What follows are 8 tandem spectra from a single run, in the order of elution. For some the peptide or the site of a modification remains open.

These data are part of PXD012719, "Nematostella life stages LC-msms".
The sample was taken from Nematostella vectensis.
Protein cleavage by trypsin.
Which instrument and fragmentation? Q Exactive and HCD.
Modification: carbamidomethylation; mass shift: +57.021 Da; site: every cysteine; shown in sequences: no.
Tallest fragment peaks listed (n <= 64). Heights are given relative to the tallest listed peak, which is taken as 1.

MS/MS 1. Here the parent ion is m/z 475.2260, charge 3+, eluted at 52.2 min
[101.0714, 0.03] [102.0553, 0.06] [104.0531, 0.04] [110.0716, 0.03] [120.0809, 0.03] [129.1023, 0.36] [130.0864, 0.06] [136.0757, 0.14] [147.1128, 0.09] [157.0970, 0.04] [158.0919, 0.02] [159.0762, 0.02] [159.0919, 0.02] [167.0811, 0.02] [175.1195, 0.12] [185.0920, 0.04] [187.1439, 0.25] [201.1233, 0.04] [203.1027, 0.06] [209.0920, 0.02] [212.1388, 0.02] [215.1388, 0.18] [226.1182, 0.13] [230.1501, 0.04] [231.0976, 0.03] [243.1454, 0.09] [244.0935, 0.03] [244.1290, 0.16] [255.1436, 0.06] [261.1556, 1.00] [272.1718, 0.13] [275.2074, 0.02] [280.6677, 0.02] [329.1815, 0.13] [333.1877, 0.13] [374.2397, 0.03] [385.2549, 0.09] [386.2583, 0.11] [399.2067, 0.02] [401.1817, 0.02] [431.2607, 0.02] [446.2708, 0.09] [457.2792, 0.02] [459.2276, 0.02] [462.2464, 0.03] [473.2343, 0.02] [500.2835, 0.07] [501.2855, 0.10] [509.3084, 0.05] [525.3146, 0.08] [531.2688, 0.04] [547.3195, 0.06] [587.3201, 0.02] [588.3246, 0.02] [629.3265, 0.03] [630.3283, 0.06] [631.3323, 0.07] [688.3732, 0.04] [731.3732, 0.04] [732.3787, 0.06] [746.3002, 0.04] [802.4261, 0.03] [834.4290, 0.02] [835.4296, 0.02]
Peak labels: 175.1195 = y1 +R; 333.1877 = y3 +SA; 446.2708 = y4 +I; 547.3195 = y5 +T; 159.0762 = b2 +AS; 158.0919 = y1-NH3; 104.0531 = immonium M; 110.0716 = immonium H; 136.0757 = immonium Y
Match: ASAHTYDMTISAR
Reliability: strong, 90%
Molecular formula: C59H94N18O21S
Precursor mass error: +0.0 ppm
Source protein: Endonuclease/exonuclease/phosphatase domain-containing protein (NEMVEDRAFT_v1g35381, A7RLW7)
Position in protein: 58-70

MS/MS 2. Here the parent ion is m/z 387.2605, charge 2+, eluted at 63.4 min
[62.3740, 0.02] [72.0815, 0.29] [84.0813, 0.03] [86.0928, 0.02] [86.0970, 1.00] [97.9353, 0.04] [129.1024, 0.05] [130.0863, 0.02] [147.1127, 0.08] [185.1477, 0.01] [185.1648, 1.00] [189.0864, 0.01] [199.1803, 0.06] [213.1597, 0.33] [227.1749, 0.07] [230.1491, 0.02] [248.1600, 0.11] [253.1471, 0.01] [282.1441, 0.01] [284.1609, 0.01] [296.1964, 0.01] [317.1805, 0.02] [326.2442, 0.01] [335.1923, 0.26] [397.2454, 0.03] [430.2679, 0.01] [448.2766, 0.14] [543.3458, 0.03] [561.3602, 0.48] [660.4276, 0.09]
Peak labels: 147.1127 = y1 +K; 248.1600 = y2 +T; 335.1923 = y3 +S; 448.2766 = y4 +L; 561.3602 = y5 +L; 660.4276 = y6 +V; 213.1597 = b2 +LV; 326.2442 = b3 +L; 129.1024 = y1-H2O; 130.0863 = y1-NH3; 230.1491 = y2-H2O; 317.1805 = y3-H2O; 430.2679 = y4-H2O; 543.3458 = y5-H2O; 185.1648 = a2; 189.0864 = int ST; 199.1803 = int LL-CO; 227.1749 = int LL; 72.0815 = immonium V; 84.0813 = immonium K-NH3; 86.0970 = immonium L/I
Match: LVLLSTK
Reliability: very strong, 98%
Molecular formula: C36H68N8O10
Precursor mass error: +0.8 ppm

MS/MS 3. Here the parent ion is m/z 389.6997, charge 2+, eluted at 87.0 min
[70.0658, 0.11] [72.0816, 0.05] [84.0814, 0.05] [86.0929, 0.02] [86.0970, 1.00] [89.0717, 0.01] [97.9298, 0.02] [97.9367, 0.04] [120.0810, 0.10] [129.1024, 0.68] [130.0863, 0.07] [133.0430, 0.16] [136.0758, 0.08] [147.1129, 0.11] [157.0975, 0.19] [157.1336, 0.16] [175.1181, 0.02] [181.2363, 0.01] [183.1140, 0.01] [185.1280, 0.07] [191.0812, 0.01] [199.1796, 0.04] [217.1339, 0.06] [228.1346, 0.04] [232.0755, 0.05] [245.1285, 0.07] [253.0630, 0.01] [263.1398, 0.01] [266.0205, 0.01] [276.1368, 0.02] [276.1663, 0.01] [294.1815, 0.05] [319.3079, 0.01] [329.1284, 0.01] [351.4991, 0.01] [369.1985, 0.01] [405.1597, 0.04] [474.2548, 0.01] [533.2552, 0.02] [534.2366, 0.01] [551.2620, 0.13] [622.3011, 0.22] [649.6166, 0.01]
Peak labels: nothing assigned
Match: no reliable match

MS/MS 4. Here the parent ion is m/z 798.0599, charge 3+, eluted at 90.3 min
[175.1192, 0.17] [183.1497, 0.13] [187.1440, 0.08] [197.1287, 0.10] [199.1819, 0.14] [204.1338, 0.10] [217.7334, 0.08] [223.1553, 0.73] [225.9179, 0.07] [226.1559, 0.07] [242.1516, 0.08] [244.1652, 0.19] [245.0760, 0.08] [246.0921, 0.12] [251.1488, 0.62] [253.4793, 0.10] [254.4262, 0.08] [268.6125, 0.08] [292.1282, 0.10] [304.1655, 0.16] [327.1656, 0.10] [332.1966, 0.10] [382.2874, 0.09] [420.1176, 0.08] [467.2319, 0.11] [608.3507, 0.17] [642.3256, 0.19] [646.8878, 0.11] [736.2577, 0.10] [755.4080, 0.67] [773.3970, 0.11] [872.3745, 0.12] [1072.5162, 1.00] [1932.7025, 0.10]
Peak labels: nothing assigned
Match: unknown

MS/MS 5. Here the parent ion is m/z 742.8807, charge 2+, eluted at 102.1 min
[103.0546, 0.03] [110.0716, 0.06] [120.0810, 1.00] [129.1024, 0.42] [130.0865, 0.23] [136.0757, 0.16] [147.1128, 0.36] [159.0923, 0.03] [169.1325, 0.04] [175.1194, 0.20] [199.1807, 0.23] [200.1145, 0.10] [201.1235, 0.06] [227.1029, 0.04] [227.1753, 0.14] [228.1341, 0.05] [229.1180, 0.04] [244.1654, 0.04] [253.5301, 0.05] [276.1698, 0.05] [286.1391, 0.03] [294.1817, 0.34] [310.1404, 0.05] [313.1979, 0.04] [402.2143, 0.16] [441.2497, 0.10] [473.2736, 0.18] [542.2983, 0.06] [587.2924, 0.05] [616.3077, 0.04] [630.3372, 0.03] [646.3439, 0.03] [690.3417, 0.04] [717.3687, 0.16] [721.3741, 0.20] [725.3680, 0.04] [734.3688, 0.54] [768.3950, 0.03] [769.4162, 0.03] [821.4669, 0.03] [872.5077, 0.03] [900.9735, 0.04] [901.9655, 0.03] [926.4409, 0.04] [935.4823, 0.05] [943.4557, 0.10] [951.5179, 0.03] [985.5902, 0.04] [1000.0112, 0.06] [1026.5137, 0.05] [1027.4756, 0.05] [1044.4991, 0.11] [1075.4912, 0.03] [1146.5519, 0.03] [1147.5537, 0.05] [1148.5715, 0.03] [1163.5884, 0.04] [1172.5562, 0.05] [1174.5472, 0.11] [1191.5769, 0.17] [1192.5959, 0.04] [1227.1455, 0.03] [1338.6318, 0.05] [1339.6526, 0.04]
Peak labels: nothing assigned
Match: no confident match

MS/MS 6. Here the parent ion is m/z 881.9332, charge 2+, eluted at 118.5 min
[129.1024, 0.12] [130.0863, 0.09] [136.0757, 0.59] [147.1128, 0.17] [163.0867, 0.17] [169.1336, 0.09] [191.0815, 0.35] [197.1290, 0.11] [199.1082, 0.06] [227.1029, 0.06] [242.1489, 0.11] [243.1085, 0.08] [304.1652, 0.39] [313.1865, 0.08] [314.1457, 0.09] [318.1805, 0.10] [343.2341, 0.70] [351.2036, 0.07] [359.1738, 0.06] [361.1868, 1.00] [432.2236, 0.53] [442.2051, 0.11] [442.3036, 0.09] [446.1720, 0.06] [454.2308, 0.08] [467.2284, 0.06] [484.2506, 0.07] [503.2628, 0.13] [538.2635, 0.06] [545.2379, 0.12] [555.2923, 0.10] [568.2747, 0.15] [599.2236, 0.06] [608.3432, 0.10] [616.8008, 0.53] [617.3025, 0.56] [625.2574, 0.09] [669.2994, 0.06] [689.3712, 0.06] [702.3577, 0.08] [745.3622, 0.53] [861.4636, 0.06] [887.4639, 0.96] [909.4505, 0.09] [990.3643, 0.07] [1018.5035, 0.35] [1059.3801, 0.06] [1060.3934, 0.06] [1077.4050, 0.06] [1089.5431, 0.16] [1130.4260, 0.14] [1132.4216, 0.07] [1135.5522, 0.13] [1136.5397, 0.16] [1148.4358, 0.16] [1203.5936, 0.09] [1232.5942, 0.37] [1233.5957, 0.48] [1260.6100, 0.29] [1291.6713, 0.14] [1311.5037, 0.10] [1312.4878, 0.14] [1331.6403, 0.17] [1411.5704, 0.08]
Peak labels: nothing assigned
Match: not identified

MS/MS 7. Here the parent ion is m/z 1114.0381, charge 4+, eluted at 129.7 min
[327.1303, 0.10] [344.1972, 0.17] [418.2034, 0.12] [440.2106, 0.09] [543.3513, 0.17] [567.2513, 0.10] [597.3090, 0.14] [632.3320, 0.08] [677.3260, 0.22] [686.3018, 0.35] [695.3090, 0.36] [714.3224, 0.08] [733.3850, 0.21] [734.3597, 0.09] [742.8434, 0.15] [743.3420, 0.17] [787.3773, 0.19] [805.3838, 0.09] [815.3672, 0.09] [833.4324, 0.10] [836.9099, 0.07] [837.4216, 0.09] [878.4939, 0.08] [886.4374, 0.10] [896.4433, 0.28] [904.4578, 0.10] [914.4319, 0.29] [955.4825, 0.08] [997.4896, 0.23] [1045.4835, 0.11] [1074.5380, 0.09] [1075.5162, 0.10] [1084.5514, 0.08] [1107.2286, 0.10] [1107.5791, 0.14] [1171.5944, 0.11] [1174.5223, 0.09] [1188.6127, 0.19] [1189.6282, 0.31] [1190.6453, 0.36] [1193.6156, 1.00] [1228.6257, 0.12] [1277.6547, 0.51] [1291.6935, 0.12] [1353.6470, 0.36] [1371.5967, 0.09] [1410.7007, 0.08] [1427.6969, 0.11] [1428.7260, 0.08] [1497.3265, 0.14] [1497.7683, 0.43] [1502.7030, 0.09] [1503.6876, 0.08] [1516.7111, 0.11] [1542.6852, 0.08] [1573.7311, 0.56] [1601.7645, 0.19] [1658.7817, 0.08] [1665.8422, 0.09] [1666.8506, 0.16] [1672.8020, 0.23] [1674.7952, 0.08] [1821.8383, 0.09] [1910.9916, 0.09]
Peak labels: nothing assigned
Match: unknown

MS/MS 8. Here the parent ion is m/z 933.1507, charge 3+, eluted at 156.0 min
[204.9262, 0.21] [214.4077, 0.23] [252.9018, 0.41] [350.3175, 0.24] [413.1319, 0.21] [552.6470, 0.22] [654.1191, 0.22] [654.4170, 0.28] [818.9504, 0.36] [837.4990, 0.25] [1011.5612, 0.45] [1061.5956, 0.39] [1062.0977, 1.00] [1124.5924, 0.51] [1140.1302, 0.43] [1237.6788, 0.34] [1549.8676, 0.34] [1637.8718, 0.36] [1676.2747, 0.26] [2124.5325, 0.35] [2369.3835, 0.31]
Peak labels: nothing assigned
Match: unidentified